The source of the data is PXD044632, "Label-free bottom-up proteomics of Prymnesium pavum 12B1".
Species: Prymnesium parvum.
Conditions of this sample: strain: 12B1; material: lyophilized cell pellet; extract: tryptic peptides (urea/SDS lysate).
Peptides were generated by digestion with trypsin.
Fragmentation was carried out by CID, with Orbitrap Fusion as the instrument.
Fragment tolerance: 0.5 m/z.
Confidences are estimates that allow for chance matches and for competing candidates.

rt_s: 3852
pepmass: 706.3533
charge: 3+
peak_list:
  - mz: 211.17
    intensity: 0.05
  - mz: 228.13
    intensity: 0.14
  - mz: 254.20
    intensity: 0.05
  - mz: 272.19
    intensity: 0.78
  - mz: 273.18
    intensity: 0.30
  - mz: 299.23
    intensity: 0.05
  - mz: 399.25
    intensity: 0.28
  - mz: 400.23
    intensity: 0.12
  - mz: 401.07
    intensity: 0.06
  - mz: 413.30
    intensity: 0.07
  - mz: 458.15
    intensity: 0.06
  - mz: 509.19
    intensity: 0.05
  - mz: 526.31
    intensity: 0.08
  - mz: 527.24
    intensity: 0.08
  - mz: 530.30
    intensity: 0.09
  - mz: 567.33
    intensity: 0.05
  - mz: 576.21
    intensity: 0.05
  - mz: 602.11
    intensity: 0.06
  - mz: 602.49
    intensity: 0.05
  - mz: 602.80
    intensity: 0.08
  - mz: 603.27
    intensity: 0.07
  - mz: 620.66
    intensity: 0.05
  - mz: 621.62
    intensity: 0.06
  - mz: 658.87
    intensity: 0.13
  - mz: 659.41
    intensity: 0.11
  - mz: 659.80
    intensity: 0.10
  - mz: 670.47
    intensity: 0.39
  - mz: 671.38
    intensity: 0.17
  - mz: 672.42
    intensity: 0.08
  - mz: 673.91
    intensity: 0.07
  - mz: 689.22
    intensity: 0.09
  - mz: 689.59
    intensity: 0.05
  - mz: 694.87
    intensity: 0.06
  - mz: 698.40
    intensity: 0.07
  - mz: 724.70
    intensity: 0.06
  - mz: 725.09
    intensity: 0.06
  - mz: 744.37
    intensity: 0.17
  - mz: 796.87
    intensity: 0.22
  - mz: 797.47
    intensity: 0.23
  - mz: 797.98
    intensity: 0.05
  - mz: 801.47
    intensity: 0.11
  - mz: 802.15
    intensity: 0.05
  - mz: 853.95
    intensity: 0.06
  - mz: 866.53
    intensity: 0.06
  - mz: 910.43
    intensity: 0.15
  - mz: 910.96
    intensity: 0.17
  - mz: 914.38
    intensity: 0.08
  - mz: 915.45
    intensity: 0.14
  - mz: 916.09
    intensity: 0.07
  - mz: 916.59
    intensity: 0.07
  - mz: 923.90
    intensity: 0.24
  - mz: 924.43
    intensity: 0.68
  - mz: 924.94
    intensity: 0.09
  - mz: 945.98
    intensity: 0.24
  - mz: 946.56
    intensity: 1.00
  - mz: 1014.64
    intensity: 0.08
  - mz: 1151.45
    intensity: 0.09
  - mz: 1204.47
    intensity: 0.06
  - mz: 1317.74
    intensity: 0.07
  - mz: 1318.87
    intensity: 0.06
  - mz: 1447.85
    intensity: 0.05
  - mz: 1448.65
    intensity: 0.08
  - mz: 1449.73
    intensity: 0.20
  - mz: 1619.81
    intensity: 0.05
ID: VQANLGAQNHAVIMPDADPR, highly likely
Elemental formula: C89H145N29O29S; Monoisotopic mass: 2116.0484 Da; Intensity explained: 33%; Cleavages seen: 7 of 19; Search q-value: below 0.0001; Organism: Prymnesium parvum
Fragment annotation:
211.17 → b2-NH3
228.13 → b2
254.20 → y2-H2O
272.19 → y2
299.23 → b3
413.30 → b4
526.31 → b5
658.87 → b13^2
670.47 → y6
671.38 → y6+i
724.70 → b14^2
796.87 → y15^2
801.47 → y7
910.43 → y17^2
923.90 → b18^2
1317.74 → y12-H2O
1318.87 → y12-H2O+i
1447.85 → b14